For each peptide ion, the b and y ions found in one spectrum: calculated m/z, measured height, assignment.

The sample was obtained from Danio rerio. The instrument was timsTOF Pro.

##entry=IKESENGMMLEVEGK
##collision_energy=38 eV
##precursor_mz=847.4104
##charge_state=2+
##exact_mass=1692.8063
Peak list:
(242.186 98) (b2)
(333.177 96) (y3)
(371.229 98) (b3)
(432.245 42) (y4)
(458.261 34) (b4)
(561.288 96) (y5)
(587.304 47) (b5)
(674.372 100) (y6)
(701.346 42) (b6)
(805.412 64) (y7)
(889.408 21) (b8)
(936.453 17) (y8)
(993.474 43) (y9)
(1107.517 38) (y10)
(1262.576 91) (b11)
(1361.644 49) (b12)

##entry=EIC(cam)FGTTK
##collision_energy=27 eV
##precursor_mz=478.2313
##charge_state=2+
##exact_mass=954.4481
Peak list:
(243.134 4) (b2)
(248.160 12) (y2)
(349.208 7) (y3)
(403.165 7) (b3)
(406.230 23) (y4)
(553.298 47) (y5)
(713.329 100) (y6)
(826.413 4) (y7)

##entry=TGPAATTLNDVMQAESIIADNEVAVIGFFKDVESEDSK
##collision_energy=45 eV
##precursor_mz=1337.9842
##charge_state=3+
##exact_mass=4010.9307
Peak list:
(398.203 56) (b5)
(499.251 15) (b6)
(565.246 35) (y5)
(600.299 100) (b7)
(694.289 15) (y6)
(713.383 53) (b8)
(827.426 15) (b9)
(835.917 15) (y15++)
(942.453 16) (b10)
(1041.521 66) (b11)
(1100.026 85) (y20++)
(1172.562 39) (b12)